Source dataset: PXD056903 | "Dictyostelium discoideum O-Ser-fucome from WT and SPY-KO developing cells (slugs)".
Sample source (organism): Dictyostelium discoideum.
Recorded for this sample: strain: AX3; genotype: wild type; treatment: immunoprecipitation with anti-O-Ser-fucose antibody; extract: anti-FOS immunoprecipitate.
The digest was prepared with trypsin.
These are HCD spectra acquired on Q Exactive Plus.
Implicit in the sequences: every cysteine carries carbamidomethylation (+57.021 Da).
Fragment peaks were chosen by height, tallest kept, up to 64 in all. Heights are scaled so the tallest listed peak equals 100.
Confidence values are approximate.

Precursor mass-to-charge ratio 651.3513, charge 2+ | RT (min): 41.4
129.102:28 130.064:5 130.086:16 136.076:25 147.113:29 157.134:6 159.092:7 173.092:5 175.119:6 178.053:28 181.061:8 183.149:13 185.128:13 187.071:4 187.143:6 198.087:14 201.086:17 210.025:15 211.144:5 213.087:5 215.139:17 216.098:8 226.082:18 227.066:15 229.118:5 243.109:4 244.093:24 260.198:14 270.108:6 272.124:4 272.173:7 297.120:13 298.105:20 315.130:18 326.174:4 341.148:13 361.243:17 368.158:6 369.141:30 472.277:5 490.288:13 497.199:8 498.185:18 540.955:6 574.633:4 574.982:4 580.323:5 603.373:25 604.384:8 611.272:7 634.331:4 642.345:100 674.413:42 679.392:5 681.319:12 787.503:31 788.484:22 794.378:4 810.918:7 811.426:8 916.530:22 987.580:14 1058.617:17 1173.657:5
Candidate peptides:
1) QDAAELALETLK (firm)
Theoretical neutral mass: 1300.6874 Da
Explained intensity: 72%
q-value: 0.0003
Taxon: Dictyostelium discoideum
Precursor neutral mass: 1300.688 Da
Peak identities: 129.102 y(1)-H2O, 130.086 y(1)-NH3, 147.113 y(1), 157.134 int(LA-CO), 173.092 int(AE-CO), 185.128 int(LA), 187.071 int(DA), 187.143 int(TL-CO), 201.086 int(AE), 215.139 int(TL), 216.098 a(2), 226.082 b(2)-H2O, 227.066 b(2)-NH3, 244.093 b(2), 260.198 y(2), 272.124 int(AAE), 297.120 b(3)-H2O, 298.105 b(3)-NH3, 315.130 b(3), 361.243 y(3), 368.158 b(4)-H2O, 369.141 b(4)-NH3, 472.277 y(4)-H2O, 490.288 y(4), 497.199 b(5)-H2O, 498.185 b(5)-NH3, 603.373 y(5), 611.272 b(6)-NH3, 642.345 precursor-H2O 2+, 674.413 y(6), 681.319 b(7)-H2O, 787.503 y(7), 916.530 y(8), 987.580 y(9), 1058.617 y(10), 1173.657 y(11)